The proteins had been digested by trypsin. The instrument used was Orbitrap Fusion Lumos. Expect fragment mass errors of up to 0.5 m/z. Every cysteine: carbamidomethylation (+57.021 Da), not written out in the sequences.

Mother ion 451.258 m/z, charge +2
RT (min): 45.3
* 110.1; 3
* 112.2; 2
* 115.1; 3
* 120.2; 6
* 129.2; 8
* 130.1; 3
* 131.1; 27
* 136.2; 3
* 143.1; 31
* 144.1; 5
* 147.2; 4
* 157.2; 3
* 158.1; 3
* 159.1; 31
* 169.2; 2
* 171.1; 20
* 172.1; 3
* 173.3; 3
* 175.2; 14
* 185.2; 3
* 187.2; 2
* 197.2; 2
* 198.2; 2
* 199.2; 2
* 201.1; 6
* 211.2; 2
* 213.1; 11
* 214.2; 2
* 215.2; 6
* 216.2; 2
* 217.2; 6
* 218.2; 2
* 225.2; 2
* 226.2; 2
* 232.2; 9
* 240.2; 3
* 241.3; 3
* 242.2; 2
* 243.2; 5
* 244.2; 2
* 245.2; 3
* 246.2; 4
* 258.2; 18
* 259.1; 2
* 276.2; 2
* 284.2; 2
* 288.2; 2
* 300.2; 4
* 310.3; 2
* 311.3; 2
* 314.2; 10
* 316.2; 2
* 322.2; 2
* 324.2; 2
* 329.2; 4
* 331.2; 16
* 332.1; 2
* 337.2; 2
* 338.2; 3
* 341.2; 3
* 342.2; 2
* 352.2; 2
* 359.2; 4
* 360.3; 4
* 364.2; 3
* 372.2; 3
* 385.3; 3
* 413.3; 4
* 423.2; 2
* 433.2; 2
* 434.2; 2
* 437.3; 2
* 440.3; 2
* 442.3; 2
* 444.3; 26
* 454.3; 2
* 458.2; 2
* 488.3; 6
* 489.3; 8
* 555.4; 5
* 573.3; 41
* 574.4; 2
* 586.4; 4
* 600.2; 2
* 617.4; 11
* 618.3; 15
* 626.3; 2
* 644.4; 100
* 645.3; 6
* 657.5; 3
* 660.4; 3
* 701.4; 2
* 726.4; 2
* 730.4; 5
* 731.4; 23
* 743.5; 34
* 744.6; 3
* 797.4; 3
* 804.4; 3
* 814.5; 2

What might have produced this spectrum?
1. SAVAELVGR - confident

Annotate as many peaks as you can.
131.1 a2+
158.1 y1-NH3+
159.1 b2+
175.2 y1+
232.2 y2+
240.2 b3-H2O+
258.2 b3+
311.3 b4-H2O+
314.2 y3-NH3+
329.2 b4+
331.2 y3+
440.3 b5-H2O+
444.3 y4+
458.2 b5+
573.3 y5+
574.4 y5+ isotope
644.4 y6+
645.3 y6+ isotope
726.4 y7-NH3+
743.5 y7+
744.6 y7+ isotope

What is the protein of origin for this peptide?
Putative radical SAM superfamily protein 1 (SPN3US_0163, G5DEQ6), residues 309 to 317.

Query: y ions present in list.
y1, y2, y3, y4, y5, y6 and y7.

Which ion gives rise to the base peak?
The m/z 644.4 peak is y6+, meaning the last 6 residues (AELVGR), charge 1+.

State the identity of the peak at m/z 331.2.
The ion observed at m/z 331.2 is y3+. It represents the last 3 residues (VGR), charge 1+.